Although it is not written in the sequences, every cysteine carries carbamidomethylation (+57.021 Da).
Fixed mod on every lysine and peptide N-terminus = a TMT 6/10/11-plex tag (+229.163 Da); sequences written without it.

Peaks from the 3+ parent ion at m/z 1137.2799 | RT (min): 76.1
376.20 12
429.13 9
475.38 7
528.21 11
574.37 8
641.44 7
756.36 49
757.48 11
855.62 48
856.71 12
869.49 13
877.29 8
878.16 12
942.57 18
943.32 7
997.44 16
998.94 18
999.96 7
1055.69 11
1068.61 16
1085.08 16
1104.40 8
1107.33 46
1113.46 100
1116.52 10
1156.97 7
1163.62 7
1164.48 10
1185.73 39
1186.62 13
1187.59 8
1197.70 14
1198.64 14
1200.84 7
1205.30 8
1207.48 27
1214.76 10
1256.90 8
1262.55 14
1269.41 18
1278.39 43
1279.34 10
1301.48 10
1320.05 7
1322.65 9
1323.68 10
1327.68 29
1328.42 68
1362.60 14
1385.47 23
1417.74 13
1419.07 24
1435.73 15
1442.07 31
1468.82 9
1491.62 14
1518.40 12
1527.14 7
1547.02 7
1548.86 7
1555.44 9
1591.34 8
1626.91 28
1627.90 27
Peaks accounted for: y1 +K = 376.20 | y2 +V = 475.38 | y3 +V = 574.37 | y6 +PAI = 855.62 | y9 +TTQ = 1185.73 | y10 +D(na) = 1322.65 | y11 +L = 1435.73 | y12 +L = 1548.86 | y17(2+) = 1107.33 | y19(2+) +AE = 1207.48 | y21(2+) +LQ = 1327.68 | y22(2+) +D = 1385.47 | y23(2+) +I = 1442.07 | y24(2+) +V = 1491.62 | y25(2+) +Q = 1555.44 | b2 +AQ = 429.13 | b3 +V = 528.21 | b4 +I = 641.44 | b5 +D = 756.36 | b6 +L = 869.49 | b8 +QA = 1068.61 | b9 +E = 1197.70 | b11 +GY = 1417.74 | b17(2+) = 1113.46 | b18(2+) +T = 1163.62 | b20(2+) +TQ = 1278.39 | b22(2+) +PA = 1362.60 | b23(2+) +I = 1419.07 | b19-H2O(2+) = 1205.30 | b20-H2O(2+) = 1269.41 | b7 or y15(2+) = 997.44 | b5 iso1 = 757.48 | y6 iso1 = 856.71 | y9 iso1 = 1186.62
Assignment: AQVIDLQAEGYWEELLDTTQPAIVVK + a sodium ion in place of a proton (+21.982 Da) (site open)
Confidence in the match: high, 90%
Could also be: n/a

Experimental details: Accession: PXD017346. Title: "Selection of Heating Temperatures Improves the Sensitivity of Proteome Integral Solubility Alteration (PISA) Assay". In terms of species, the sample is from Homo sapiens. The study evaluates how the choice of heating temperatures affects the sensitivity of the proteome integral solubility alteration (PISA) thermal shift assay. Human cell line lysate was treated with a ligand (here 10 mM NAD) or control, heated at selected temperatures (52 and 54 °C), and the soluble fractions were compared by TMT-based quantitative proteomics. The sample: material: cell line lysate. The protease used was trypsin. MS2 spectra: CID, acquired on Orbitrap Fusion. Low-resolution MS/MS; allow 0.5 m/z on fragment masses.